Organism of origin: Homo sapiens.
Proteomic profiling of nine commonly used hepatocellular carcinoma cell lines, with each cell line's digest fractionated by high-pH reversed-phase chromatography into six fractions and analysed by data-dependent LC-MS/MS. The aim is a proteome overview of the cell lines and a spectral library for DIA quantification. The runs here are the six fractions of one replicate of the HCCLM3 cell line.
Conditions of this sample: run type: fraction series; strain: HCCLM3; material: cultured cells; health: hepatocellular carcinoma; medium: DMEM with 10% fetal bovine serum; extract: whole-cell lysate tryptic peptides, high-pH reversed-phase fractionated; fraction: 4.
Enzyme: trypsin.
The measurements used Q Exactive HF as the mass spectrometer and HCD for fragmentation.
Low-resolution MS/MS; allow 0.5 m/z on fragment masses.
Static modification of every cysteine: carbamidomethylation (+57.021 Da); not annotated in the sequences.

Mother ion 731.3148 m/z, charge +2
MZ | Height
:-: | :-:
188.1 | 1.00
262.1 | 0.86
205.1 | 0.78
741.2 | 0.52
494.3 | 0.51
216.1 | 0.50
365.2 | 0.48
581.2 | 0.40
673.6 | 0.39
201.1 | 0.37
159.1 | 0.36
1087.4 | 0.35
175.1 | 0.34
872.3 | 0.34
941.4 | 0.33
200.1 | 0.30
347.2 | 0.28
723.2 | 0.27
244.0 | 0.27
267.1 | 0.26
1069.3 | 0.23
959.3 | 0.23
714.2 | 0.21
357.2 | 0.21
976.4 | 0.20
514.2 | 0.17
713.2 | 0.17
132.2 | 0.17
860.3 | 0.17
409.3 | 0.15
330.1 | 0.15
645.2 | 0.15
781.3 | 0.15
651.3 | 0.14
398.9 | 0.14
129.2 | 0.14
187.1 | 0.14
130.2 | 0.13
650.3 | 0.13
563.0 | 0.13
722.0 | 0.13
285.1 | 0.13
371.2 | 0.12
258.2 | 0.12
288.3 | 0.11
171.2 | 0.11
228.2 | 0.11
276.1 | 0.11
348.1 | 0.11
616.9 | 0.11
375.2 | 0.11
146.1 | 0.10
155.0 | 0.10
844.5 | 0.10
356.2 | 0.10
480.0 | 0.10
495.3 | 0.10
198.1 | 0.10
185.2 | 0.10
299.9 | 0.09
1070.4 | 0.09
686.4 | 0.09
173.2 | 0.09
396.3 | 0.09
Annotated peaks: 159.1 is Imm-W, 187.1 is y(1)-H2O, 200.1 is a(2), 205.1 is y(1), 228.2 is b(2), 244.0 is y(2)-H2O, 262.1 is y(2), 347.2 is b(3)-H2O, 357.2 is y(3)-H2O, 365.2 is b(3), 375.2 is y(3), 494.3 is b(4), 495.3 is b(4) 13C, 581.2 is b(5), 741.2 is b(6), 872.3 is b(7), 941.4 is b(8)-H2O, 959.3 is b(8), 1069.3 is b(9)-H2O, 1087.4 is b(9)
What it could be:
1) NIHESCMSQIGW [99%]
Theoretical neutral mass: 1460.6177 Da | Precursor mass error: -1.8 ppm | Backbone bonds with an ion: 10 of 11 | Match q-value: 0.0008 | From protein: Glucose-6-phosphate 1-dehydrogenase (G6PD, P11413) | Position in protein: 153-164 | Peptide ends: one end was not made by the enzyme